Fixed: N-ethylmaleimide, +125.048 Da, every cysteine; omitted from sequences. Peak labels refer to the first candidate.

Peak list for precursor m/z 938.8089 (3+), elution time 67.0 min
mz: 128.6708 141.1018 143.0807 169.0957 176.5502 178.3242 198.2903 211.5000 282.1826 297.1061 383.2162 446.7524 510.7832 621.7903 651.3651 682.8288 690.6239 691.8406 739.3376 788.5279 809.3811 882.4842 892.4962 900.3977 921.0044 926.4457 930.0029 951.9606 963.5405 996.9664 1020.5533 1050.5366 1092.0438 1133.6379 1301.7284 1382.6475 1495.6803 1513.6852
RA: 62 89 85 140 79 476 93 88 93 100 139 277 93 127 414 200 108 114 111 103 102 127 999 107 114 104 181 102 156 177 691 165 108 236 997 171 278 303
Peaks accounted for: 383.2162 is y3; 892.4962 is y8; 446.7524 is y8(2+); 963.5405 is y9; 1020.5533 is y10; 510.7832 is y10(2+); 1133.6379 is y11; 1301.7284 is y13; 651.3651 is y13(2+); 809.3811 is b8; 1050.5366 is b11; 1382.6475 is b15; 691.8406 is b15(2+); 1513.6852 is b16; 926.4457 is b20(2+); 682.8288 is b15-H2O(2+); 1495.6803 is b16-H2O; 141.1018 is int PA-CO; 169.0957 is int PA; 282.1826 is int PAL
Plausible peptides:
1) STTPVDHAGLASSASMPALGAPIALDHAR, fairly confident, 90%
PTMs: none; Molecular formula: C120H196N36O40S; Calculated monoisotopic mass: 2813.4130 Da; Precursor error: -2.9 ppm; Matched intensity: 71%; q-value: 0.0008; Residues whose order the peaks leave open: S1-A8, G9-A11, S12-S15, P17-A18, P22-D26, H27-R29

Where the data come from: Organisms in this study: Yarrowia lipolytica and Rhodotorula toruloides. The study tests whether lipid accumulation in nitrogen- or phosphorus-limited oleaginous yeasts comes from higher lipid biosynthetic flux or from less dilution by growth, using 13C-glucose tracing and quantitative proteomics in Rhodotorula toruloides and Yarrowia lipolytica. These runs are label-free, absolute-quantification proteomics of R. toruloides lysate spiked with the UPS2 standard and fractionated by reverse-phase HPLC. Recorded for this sample: strain: IFO0880; material: cells; method: label-free data-dependent acquisition, Orbitrap Fusion Lumos. Proteins were proteolysed with trypsin. Which fragmentation method? HCD.